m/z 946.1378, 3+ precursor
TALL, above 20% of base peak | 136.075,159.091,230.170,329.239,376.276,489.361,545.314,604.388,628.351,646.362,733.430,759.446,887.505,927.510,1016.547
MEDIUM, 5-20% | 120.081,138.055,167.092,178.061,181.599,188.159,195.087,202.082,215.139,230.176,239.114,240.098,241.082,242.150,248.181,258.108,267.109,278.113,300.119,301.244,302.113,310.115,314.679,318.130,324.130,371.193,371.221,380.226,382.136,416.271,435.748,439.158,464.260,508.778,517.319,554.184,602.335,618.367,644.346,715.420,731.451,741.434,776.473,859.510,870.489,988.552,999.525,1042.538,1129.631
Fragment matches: y(1) at 376.28, y(2) at 489.36, y(3) at 604.39, y(4) at 733.43, y(5) at 870.49, y(5)++ at 435.75, y(6) at 927.51, y(6)++ at 464.26, y(7) at 1042.54, b(1) at 329.24, b(2) at 416.27, b(3) at 545.31, b(4) at 646.36, b(5) at 759.45, b(6) at 887.51, b(7) at 1016.55, b(8) at 1129.63, y(4)-H2O at 715.42, b(4)-H2O at 628.35, b(5)-H2O at 741.43, b(7)-NH3 at 999.53, a(1) at 301.24, a(3) at 517.32, a(4) at 618.37, a(5) at 731.45, a(6) at 859.51, a(7) at 988.55, int. GH-CO at 167.09, int. GH at 195.09, int. NS at 202.08, int. TL at 215.14, int. HE-CO at 239.11, int. QE-H2O at 240.10, int. LQ at 242.15, int. QE at 258.11, int. HE at 267.11, int. YN at 278.11, int. SET-H2O at 300.12, int. DW at 302.11, int. DGH at 310.12, int. SET at 318.13, int. GHE at 324.13, int. LQE at 371.19, int. HED at 382.14, int. DGHE at 439.16, imm(Y) at 136.08, imm(W) at 159.09, intact tag at 230.17
Leading candidate: (+229.16)-VSETLQEIYNSDWDGHEDLK(+229.16) (prob. 99%)
Monoisotopic mass: 2835.3969 Da
Mass error: -1.9 ppm
Explained intensity: 92%
Cleavages seen: 15 of 19
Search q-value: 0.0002
Observed mass: 2835.392 Da
Order taken from the database: Y9-W13

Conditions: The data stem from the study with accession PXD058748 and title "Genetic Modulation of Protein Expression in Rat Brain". The origin of the sample is Rattus norvegicus. The sample: material: whole brain. Protease: trypsin. The instrument was Orbitrap Fusion, and the fragmentation method was HCD.